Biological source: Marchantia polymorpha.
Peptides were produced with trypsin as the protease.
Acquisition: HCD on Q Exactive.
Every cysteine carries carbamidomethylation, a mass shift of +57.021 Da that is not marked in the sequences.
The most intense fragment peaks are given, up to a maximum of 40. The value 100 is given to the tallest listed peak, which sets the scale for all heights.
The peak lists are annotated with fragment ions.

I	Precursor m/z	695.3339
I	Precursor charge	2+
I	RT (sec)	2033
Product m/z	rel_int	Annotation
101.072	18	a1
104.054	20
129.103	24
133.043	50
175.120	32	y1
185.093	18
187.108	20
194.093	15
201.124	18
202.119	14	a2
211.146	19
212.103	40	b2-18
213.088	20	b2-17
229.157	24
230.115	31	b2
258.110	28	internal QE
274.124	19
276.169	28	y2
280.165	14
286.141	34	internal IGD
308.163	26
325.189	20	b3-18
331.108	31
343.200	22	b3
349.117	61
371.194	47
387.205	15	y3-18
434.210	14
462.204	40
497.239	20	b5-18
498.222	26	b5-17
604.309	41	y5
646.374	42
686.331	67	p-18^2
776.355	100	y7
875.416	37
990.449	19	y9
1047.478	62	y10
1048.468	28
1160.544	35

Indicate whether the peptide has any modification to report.
None.

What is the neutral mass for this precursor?
Taking the proton mass 1.00728 off the m/z and then multiplying by 2 gives 1388.653 Da.

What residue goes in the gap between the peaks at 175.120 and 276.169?
For a gap of 101.049, the match is threonine (T), with residue mass 101.048.

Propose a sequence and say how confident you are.
1) QTIGDVGDAQETR, probability 0.99

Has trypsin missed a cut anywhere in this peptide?
No site was missed.